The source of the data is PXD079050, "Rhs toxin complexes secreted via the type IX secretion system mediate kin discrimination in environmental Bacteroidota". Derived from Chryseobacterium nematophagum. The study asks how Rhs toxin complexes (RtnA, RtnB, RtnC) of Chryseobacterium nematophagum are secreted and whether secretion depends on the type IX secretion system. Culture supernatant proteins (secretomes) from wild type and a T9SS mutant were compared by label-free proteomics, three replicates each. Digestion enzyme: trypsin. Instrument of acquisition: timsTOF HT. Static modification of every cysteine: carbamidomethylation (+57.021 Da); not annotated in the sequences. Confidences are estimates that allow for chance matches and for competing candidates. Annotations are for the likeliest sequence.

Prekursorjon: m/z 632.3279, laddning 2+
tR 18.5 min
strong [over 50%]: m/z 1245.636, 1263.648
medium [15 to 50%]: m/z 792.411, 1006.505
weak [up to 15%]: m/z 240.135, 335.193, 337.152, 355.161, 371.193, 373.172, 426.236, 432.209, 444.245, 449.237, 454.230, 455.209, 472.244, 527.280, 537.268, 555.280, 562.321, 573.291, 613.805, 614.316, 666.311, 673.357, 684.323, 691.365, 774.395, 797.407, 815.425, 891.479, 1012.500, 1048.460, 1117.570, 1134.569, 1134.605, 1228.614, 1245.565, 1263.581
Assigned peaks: 1263.648 (precursor); 792.411 (y7); 1006.505 (y9); 891.479 (y8); 1134.605 (y10); 691.365 (y6); 562.321 (y5); 454.230 (b4-H2O); 373.172 (b3); 449.237 (y4); 355.161 (b3-H2O); 472.244 (b4); 555.280 (b5-H2O); 573.291 (b5); 444.245 (a4); 240.135 (b2-H2O); 1117.570 (y10-NH3); 774.395 (y7-H2O); 684.323 (b6-H2O); 797.407 (b7-H2O); 335.193 (y3); 1012.500 (b9-H2O); 673.357 (y6-H2O); 455.209 (b4-NH3); 432.209 (y4-NH3); 815.425 (b7)
ID: EKN(deam)VTQ(deam)INTSK [secure]
PTMs: deamidation on N3 and deamidation on Q6 | Calculated monoisotopic mass: 1262.6354 Da | Precursor mass error: +4.6 ppm | Share of listed intensity explained: 73% | Backbone bonds with an ion: 8 of 10 | From protein: T9SS C-terminal target domain-containing protein (D1632_10965, A0A3M7LF37) | Residues: 358-368 | Protein's organism: Chryseobacterium nematophagum | Precursor neutral mass: 1262.641 Da